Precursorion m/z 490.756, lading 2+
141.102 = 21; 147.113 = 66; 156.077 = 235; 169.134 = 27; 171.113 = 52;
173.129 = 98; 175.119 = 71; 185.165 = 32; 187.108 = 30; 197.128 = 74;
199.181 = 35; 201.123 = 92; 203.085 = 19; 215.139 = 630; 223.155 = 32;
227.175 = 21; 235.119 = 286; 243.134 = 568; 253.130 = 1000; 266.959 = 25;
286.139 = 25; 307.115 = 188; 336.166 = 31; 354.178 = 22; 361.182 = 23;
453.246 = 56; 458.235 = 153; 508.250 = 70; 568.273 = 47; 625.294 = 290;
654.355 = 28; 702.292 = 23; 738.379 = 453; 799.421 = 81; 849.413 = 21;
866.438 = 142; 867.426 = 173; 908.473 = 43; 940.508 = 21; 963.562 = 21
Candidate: LEIGTEYR
Confidence in the match: 0.99
Modified residues: none
Chemical formula: C43H69N11O15
Calculated monoisotopic mass: 979.4975 Da
Backbone bonds with an ion: 5 of 7
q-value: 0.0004
From protein: Lipocalin/cytosolic fatty-acid binding domain-containing protein (Q9D0H8)
Species: Mus musculus
Precursor neutral mass: 979.497 Da
Identified fragments:
175.119 y1
568.273 y4
625.294 y5
738.379 y6
867.426 y7
243.134 b2
361.182 y6-NH3++
849.413 y7-H2O
215.139 a2
171.113 internal IG

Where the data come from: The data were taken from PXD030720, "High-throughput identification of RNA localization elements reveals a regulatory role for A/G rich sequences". This sample is of Mus musculus origin. Sample details: material: RNA pull-down eluate from differentiated neuronal cell lysate; extract: desthiobiotinylated RNA affinity purification. Cleavage enzyme: trypsin. The measurements were made on Q Exactive HF. Note that fragments of known charge are reported as if singly charged.